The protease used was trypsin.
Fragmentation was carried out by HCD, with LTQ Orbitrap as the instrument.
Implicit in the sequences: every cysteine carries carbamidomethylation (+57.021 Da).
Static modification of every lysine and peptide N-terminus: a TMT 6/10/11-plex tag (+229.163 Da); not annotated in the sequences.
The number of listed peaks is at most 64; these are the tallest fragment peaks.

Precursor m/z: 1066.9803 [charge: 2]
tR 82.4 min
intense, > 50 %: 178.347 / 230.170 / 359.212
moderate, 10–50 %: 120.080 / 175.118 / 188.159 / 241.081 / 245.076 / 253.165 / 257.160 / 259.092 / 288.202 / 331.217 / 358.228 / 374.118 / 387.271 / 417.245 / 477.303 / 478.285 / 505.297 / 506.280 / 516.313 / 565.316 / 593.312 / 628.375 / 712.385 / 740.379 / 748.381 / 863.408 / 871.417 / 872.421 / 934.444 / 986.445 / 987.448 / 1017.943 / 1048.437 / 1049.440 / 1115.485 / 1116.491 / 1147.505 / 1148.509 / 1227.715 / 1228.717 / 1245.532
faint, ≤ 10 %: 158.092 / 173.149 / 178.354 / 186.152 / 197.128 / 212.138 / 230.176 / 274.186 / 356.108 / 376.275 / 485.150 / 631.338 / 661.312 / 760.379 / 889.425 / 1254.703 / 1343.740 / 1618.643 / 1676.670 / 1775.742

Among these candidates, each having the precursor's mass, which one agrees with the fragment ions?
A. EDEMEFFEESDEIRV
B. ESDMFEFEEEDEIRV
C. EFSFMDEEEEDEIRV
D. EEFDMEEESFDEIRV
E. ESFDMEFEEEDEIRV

C, i.e. EFSFMDEEEEDEIRV.

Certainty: firm
Ion assignments:
m/z 120.08: Imm-F
m/z 230.17: intact tag
m/z 257.16: y_2-NH3
m/z 274.19: y_2
m/z 331.22: a_1
m/z 356.11: internal-DEE-H2O
m/z 359.21: b_1
m/z 374.12: internal-DEE
m/z 387.27: y_3
m/z 478.29: a_2
m/z 506.28: b_2
m/z 516.31: y_4
m/z 565.32: a_3
m/z 593.31: b_3
m/z 631.34: y_5
m/z 712.39: a_4
m/z 740.38: b_4
m/z 760.38: y_6
m/z 871.42: b_5
m/z 889.43: y_7
m/z 986.45: b_6
m/z 987.45: b_6 isotope
m/z 1115.49: b_7
m/z 1116.49: b_7 isotope
m/z 1147.51: y_9
m/z 1148.51: y_9 isotope